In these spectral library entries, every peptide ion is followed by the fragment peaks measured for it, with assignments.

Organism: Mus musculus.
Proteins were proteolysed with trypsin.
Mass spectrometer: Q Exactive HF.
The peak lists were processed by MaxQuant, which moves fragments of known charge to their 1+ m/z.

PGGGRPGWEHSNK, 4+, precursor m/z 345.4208
102.056 | 5 "E immonium";
106.033 | 22;
110.072 | 74 "H immonium";
115.051 | 6;
115.087 | 7;
120.081 | 9;
127.087 | 4 "a2";
129.103 | 100 "y1-H2O";
130.066 | 18;
130.087 | 35 "y1-NH3";
131.082 | 6 "y2++";
136.076 | 7;
141.066 | 12;
141.103 | 8;
147.113 | 33 "y1";
155.082 | 7 "b2";
156.077 | 9;
159.092 | 13 "W immonium";
169.098 | 4;
172.072 | 6 "int GGG";
175.119 | 22;
197.104 | 4;
199.181 | 5;
213.117 | 4 "b5++";
222.456 | 5;
225.099 | 5;
226.119 | 7;
226.155 | 8;
235.120 | 11;
238.083 | 8;
243.127 | 6 "y4++";
244.166 | 9;
266.162 | 7;
272.172 | 6;
284.172 | 5;
285.135 | 11;
320.670 | 6;
324.175 | 9;
328.174 | 10 "int GGGR";
348.188 | 12 "y3";
369.196 | 5;
419.230 | 4;
427.875 | 4 "y12+++";
431.241 | 6;
447.716 | 6 "b9++";
453.722 | 8;
482.249 | 4;
485.247 | 6 "y4";
505.315 | 10;
511.234 | 4;
568.300 | 4;
583.311 | 6;
647.344 | 7;
665.353 | 23;
740.349 | 4;
769.376 | 4;
797.371 | 16;
934.430 | 7;
1003.487 | 7;
1069.560 | 4;
1179.644 | 6;
1197.656 | 28;
1224.590 | 5 "y11";
1239.666 | 5
Probability correct: 0.99

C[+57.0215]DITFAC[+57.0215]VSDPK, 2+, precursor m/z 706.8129
101.072 | 5;
102.056 | 4;
117.103 | 9;
120.081 | 30 "F immonium";
129.066 | 4;
129.103 | 36 "y1-H2O";
130.087 | 6 "y1-NH3";
133.043 | 22 "a1";
136.076 | 48;
143.118 | 4;
147.113 | 25 "y1";
155.082 | 4;
157.061 | 4;
169.097 | 5;
175.119 | 14;
185.056 | 25;
187.144 | 11 "int IT-CO";
201.123 | 4 "int DI-CO";
211.108 | 8;
212.103 | 4;
214.155 | 4;
215.139 | 10 "int IT";
216.098 | 6;
221.129 | 10 "int TF-CO";
226.155 | 12 "y2-H2O";
228.135 | 34;
229.119 | 4 "int DI";
230.060 | 18;
233.165 | 4;
244.093 | 5;
244.166 | 92 "y2";
248.070 | 6 "a2";
249.124 | 15 "int TF";
249.160 | 40;
262.151 | 17;
276.065 | 100 "b2";
277.119 | 6;
277.155 | 22;
300.120 | 3 "int SDP";
305.058 | 4;
317.219 | 16;
320.161 | 8 "int TFA";
334.177 | 5;
361.154 | 11 "a3";
378.204 | 4;
389.150 | 28 "b3";
430.303 | 20;
446.225 | 8 "y4";
447.260 | 16;
462.167 | 6 "int C[+57.0215]VSD";
472.187 | 12 "b4-H2O";
586.321 | 8;
609.310 | 31;
633.296 | 13;
680.271 | 4;
776.361 | 21 "y7";
817.407 | 12;
822.488 | 4;
888.443 | 9;
923.428 | 20 "y8";
1024.478 | 23 "y9";
1072.471 | 14;
1136.556 | 8;
1185.554 | 9
Probability correct: 0.99